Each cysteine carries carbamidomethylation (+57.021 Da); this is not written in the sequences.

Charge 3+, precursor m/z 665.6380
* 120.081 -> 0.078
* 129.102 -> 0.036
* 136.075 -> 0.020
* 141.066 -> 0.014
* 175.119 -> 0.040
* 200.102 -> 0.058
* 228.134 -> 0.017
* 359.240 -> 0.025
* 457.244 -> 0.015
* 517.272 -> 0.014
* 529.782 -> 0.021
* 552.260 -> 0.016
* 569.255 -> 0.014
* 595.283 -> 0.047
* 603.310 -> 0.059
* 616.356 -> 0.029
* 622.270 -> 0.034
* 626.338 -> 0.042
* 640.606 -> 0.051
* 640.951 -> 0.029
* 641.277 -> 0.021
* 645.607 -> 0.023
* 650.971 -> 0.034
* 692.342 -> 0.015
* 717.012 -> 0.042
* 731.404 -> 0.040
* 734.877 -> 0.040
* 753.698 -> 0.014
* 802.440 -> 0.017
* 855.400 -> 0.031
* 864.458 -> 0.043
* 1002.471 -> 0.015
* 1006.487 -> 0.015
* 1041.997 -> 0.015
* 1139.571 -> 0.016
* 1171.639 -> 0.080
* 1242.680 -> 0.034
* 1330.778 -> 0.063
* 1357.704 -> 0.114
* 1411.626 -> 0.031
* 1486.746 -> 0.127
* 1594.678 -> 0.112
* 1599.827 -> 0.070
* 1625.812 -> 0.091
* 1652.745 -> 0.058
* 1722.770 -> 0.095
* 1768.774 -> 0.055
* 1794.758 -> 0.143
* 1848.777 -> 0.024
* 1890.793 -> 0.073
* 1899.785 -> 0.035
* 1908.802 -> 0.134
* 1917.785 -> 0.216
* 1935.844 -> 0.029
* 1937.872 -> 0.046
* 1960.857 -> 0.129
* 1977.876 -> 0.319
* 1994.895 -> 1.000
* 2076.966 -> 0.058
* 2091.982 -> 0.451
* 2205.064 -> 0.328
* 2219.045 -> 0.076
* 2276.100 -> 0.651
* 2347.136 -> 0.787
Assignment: LNDLEDALQQAKEDLAR plus an iron(III) ion in place of three protons (+52.911 Da), site not determined - 40%
Observed mass: 1993.892 Da
Fragment assignments: 175.12 = y1; 228.13 = b2; 359.24 = y3; 457.24 = y4-17; 529.78 = y9(2+); 603.31 = y5; 731.40 = y6; 802.44 = y7; 1171.64 = y10; 1242.68 = y11; 1357.70 = y12; 1652.75 = y14; 1994.90 = parent

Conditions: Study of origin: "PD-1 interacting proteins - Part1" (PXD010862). Taxon: Mus musculus. Conditions of this sample: material: CD4+ effector T cells; extract: Strep-Tactin affinity purification of PD-1 complexes. The digest was prepared with trypsin. The instrument in this experiment was Orbitrap Fusion Lumos. Processing: isotope clusters collapsed and converted to charge 1; other peaks left as measured.